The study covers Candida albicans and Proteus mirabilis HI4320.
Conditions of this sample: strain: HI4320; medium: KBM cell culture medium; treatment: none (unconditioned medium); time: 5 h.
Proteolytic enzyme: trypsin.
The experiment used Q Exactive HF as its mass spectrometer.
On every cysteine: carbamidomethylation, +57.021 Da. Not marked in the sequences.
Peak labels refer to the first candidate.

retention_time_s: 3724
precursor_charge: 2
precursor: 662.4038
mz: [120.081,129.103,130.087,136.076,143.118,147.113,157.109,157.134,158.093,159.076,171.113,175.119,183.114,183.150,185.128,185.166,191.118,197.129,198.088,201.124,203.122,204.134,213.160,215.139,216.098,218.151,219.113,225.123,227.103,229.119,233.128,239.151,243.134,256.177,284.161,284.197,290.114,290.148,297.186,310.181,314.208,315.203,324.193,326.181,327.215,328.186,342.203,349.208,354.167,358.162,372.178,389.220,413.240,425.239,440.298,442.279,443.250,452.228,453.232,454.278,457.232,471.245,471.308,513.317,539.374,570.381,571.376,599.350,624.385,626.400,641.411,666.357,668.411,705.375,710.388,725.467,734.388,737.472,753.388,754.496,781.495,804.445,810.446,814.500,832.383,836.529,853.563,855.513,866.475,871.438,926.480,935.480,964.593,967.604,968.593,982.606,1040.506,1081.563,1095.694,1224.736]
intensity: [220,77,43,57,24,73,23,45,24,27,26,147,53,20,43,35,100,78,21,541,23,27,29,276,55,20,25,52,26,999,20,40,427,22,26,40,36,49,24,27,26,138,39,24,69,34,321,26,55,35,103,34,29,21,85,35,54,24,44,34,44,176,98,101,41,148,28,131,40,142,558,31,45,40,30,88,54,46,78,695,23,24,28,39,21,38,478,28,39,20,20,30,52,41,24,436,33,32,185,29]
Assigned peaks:
147.113  y1
218.151  y2
315.203  y3
471.308  y4
641.411  y6
754.496  y7
853.563  y8
982.606  y9
1095.694  y10
1224.736  y11
229.119  b2
342.203  b3
471.245  b4
129.103  y1-H2O
130.087  y1-NH3
454.278  y4-NH3
624.385  y6-NH3
737.472  y7-NH3
836.529  y8-NH3
964.593  y9-H2O
324.193  b3-H2O
453.232  b4-H2O
201.124  a2
314.208  a3
443.250  a4
143.118  int AV-CO
157.134  int IA-CO
171.113  int AV
185.128  int IA
185.166  int VI-CO
213.160  int VI
215.139  int EI-CO
225.123  int EI-H2O
243.134  int EI
256.177  int VR
284.197  int VIA
327.215  int AVR
354.167  int EIE-H2O
372.178  int EIE
413.240  int EVIA
440.298  int IAVR
Sequence: VEIEVIAVRPAK
Probability correct: 99%
Molecular formula: C60H106N16O17
Theoretical neutral mass: 1322.7922 Da
Precursor mass error: +0.6 ppm
Bond coverage: 10 of 11
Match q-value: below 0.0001
Species: Proteus mirabilis
Order not shown by the fragments: A7-V8